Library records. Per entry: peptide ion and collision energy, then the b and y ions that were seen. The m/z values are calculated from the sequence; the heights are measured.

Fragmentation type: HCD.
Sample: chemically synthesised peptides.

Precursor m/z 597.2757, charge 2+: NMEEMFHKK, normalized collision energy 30
147.113 = 14 <y1+>
246.091 = 42 <b2+>
275.208 = 19 <y2+>
375.133 = 21 <b3+>
410.213 = 3 <y6++>
412.267 = 20 <y3+>
474.734 = 10 <y7++>
504.176 = 7 <b4+>
540.254 = 33 <y8++>
559.335 = 16 <y4+>
635.216 = 3 <b5+>
690.376 = 23 <y5+>
819.418 = 50 <y6+>
919.344 = 6 <b7+>
948.461 = 100 <y7+>
1047.439 = 7 <b8+>
1079.501 = 7 <y8+>

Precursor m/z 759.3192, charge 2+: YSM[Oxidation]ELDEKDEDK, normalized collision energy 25
147.113 = 75 <y1+>
251.103 = 38 <b2+>
262.140 = 88 <y2+>
391.182 = 38 <y3+>
506.209 = 38 <y4+>
527.181 = 38 <b4+>
634.272 = 100 <y10++>
640.265 = 25 <b5+>
677.788 = 100 <y11++>
755.292 = 25 <b6+>
763.347 = 62 <y6+>
878.374 = 75 <y7+>
991.458 = 50 <y8+>
1120.500 = 50 <y9+>
1127.456 = 50 <b9+>
1256.499 = 38 <b10+>
1267.536 = 25 <y10+>
1354.568 = 12 <y11+>
1371.526 = 38 <b11+>

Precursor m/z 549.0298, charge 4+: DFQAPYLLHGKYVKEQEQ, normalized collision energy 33
147.076 = 78 <y1+>
263.103 = 38 <b2+>
391.161 = 16 <b3+>
462.198 = 6 <b4+>
491.268 = 2 <y12+++>
526.275 = 3 <y8++>
533.220 = 4 <y4+>
554.785 = 6 <y9++>
577.974 = 100 <y14+++>
601.653 = 14 <y15+++>
623.315 = 36 <y10++>
661.315 = 16 <y5+>
679.857 = 25 <y11++>
736.399 = 38 <y12++>
760.384 = 10 <y6+>
817.930 = 51 <y13++>
866.457 = 62 <y14++>
901.975 = 5 <y15++>
923.447 = 15 <y7+>
1108.563 = 12 <y9+>
1245.622 = 4 <y10+>

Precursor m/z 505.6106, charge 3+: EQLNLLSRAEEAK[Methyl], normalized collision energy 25
161.128 = 1 <y1+>
232.166 = 15 <y2+>
258.108 = 6 <b2+>
359.198 = 4 <y6++>
361.208 = 3 <y3+>
402.714 = 33 <y7++>
459.256 = 54 <y8++>
490.251 = 2 <y4+>
515.798 = 41 <y9++>
561.288 = 2 <y5+>
572.820 = 93 <y10++>
629.362 = 100 <y11++>
693.391 = 4 <y12++>

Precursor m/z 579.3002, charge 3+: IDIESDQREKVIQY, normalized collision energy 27
182.081 = 47 <y1+>
229.118 = 44 <b2+>
310.140 = 12 <y2+>
342.202 = 3 <b3+>
423.224 = 12 <y3+>
532.298 = 22 <y8++>
589.812 = 3 <y9++>
633.328 = 28 <y10++>
657.338 = 3 <b11++>
697.849 = 44 <y11++>
754.391 = 97 <y12++>
777.910 = 19 <b13++>
811.905 = 100 <y13++>

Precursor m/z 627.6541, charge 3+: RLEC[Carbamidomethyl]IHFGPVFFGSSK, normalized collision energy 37
147.113 = 19 <y1+>
234.145 = 18 <y2+>
321.177 = 11 <y3+>
378.198 = 19 <y4+>
399.235 = 15 <b3+>
405.208 = 52 <b6++>
434.732 = 2 <y8++>
478.742 = 11 <b7++>
507.253 = 51 <b8++>
525.267 = 22 <y5+>
555.779 = 10 <b9++>
559.266 = 44 <b4+>
605.306 = 38 <y11++>
672.350 = 100 <b5+>
678.848 = 13 <b11++>
771.404 = 6 <y7+>
809.409 = 34 <b6+>
868.456 = 12 <y8+>
925.478 = 20 <y9+>
956.477 = 8 <b7+>
1013.499 = 10 <b8+>
1072.546 = 7 <y10+>
1209.620 = 2 <b10+>

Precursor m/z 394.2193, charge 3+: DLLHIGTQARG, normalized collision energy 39
229.118 = 10 <b2+>
232.140 = 9 <y2+>
240.134 = 2 <b4++>
303.178 = 46 <y3+>
420.228 = 17 <y8++>
431.236 = 26 <y4+>
479.261 = 8 <b4+>
532.284 = 13 <y5+>
589.305 = 100 <y6+>
702.389 = 82 <y7+>
839.448 = 3 <y8+>

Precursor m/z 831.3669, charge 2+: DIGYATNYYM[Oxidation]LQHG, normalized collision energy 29
213.098 = 37 <y2+>
229.118 = 57 <b2+>
286.140 = 100 <b3+>
341.157 = 9 <y3+>
449.203 = 21 <b4+>
454.241 = 20 <y4+>
520.240 = 9 <b5+>
571.750 = 4 <y9++>
601.276 = 30 <y5+>
607.269 = 4 <y10++>
717.311 = 8 <y12++>
764.340 = 52 <y6+>
927.403 = 36 <y7+>
1041.446 = 48 <y8+>
1142.494 = 66 <y9+>
1213.531 = 60 <y10+>
1376.594 = 4 <y11+>
1433.615 = 27 <y12+>

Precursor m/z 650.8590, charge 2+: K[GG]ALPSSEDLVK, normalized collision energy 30
147.113 = 7 <y1+>
246.181 = 3 <y2+>
314.182 = 18 <b2+>
359.265 = 4 <y3+>
427.266 = 58 <b3+>
437.729 = 3 <y8++>
471.730 = 2 <b8++>
474.292 = 3 <y4+>
494.271 = 1 <y9++>
690.367 = 2 <y6+>
777.399 = 5 <y7+>
874.452 = 100 <y8+>
942.453 = 5 <b8+>
987.536 = 36 <y9+>
1055.537 = 5 <b9+>
1058.573 = 12 <y10+>
1154.605 = 3 <b10+>

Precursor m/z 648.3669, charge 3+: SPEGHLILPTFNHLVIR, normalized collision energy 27
175.119 = 12 <y1+>
185.092 = 12 <b2+>
288.203 = 7 <y2+>
314.135 = 4 <b3+>
319.211 = 18 <y5++>
367.695 = 6 <b7++>
371.156 = 3 <b4+>
376.232 = 12 <y6++>
387.271 = 21 <y3+>
424.237 = 3 <b8++>
449.767 = 10 <y7++>
472.764 = 4 <b9++>
500.290 = 3 <y8++>
500.355 = 35 <y4+>
508.215 = 15 <b5+>
548.817 = 100 <y9++>
605.359 = 39 <y10++>
621.299 = 28 <b6+>
637.414 = 28 <y5+>
661.901 = 21 <y11++>
718.443 = 24 <y12++>
722.373 = 17 <b13++>
734.383 = 37 <b7+>
751.457 = 31 <y6+>
778.915 = 10 <b14++>
786.972 = 21 <y13++>
815.483 = 17 <y14++>
828.449 = 10 <b15++>
847.467 = 48 <b8+>
880.004 = 16 <y15++>
884.991 = 8 <b16++>
898.526 = 20 <y7+>
999.573 = 11 <y8+>
1045.568 = 8 <b10+>
1096.626 = 48 <y9+>
1192.636 = 3 <b11+>
1209.710 = 11 <y10+>
1306.679 = 10 <b12+>

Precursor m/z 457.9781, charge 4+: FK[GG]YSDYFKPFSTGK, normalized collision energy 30
147.113 = 13 <y1+>
195.610 = 3 <b2++>
204.134 = 14 <y2+>
305.182 = 13 <y3+>
318.671 = 8 <y6++>
358.859 = 4 <y9+++>
382.719 = 12 <y7++>
390.214 = 13 <b2+>
392.214 = 17 <y4+>
397.201 = 2 <y10+++>
456.253 = 16 <y8++>
537.785 = 27 <y9++>
539.282 = 9 <y5+>
553.277 = 9 <b3+>
595.298 = 22 <y10++>
636.335 = 100 <y6+>
638.814 = 27 <y11++>
640.309 = 5 <b4+>
645.811 = 2 <b9++>
720.346 = 19 <y12++>
755.336 = 8 <b5+>
764.430 = 19 <y7+>
911.499 = 9 <y8+>
1074.562 = 3 <y9+>

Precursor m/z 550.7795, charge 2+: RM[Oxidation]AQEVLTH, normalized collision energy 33
156.077 = 100 <y1+>
257.124 = 41 <y2+>
316.645 = 3 <b5++>
366.179 = 3 <b6++>
370.208 = 7 <y3+>
469.277 = 2 <y4+>
473.245 = 3 <b8++>
503.239 = 2 <b4+>
632.282 = 18 <b5+>
731.350 = 20 <b6+>
844.435 = 24 <b7+>
945.482 = 26 <b8+>

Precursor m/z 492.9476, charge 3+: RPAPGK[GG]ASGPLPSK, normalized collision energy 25
147.113 = 13 <y1+>
234.145 = 6 <y2+>
254.161 = 27 <b2+>
271.171 = 5 <y5++>
299.682 = 2 <y6++>
325.198 = 46 <b3+>
331.198 = 73 <y3+>
343.198 = 3 <y7++>
361.209 = 44 <b6++>
378.716 = 1 <y8++>
396.727 = 44 <b7++>
440.243 = 22 <b8++>
444.282 = 2 <y4+>
468.754 = 25 <b9++>
479.272 = 18 <b5+>
499.785 = 9 <y9++>
517.281 = 3 <b10++>
541.334 = 26 <y5+>
573.823 = 52 <b11++>
576.822 = 19 <y11++>
598.356 = 42 <y6+>
612.341 = 11 <y12++>
622.349 = 7 <b12++>
660.867 = 2 <y13++>
665.865 = 8 <b13++>
685.388 = 100 <y7+>
721.410 = 10 <b6+>
756.425 = 65 <y8+>
792.448 = 5 <b7+>
936.501 = 3 <b9+>
1055.584 = 2 <y10+>